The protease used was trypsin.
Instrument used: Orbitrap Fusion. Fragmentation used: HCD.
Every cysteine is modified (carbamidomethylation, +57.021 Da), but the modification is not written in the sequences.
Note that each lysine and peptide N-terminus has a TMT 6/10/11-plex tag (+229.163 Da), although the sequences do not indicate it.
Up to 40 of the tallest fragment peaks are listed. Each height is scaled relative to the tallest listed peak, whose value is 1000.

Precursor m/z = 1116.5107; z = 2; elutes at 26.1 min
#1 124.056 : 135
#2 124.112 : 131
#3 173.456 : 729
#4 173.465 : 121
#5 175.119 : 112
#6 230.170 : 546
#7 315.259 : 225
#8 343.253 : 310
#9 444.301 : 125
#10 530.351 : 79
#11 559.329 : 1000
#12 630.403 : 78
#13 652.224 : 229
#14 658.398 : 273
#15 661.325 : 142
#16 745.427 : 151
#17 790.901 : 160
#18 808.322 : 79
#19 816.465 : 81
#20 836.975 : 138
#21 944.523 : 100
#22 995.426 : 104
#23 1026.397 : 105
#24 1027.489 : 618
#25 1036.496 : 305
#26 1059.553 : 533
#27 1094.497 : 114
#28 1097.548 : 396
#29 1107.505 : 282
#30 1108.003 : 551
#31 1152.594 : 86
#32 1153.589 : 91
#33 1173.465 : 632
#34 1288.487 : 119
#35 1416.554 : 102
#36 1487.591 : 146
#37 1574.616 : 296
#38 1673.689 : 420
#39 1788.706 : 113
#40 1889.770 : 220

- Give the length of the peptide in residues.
  It has 18 residues.

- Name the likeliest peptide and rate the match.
  LTDVSAQDFSMRPSSSDC 99%

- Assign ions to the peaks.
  [(559.329, "b3"), (1173.465, "y10"), (1027.489, "b17^2+"), (1108.003, "parent-NH3^2+"), (230.170, "cleaved tag"), (1059.553, "b8"), (1673.689, "y15"), (343.253, "b1"), (1574.616, "y14"), (1107.505, "parent-H2O^2+"), (658.398, "b4"), (652.224, "y6"), (315.259, "a1"), (1889.770, "y17"), (790.901, "b12^2+"), (745.427, "b5"), (1487.591, "y13"), (444.301, "b2"), (1288.487, "y11"), (1788.706, "y16"), (1026.397, "y9"), (1416.554, "y12"), (944.523, "b7"), (816.465, "b6"), (808.322, "y7"), (630.403, "a4")]

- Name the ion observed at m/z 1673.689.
  The ion observed at m/z 1673.689 is y15. It represents the last 15 residues (VSAQDFSMRPSSSDC), charge 1+.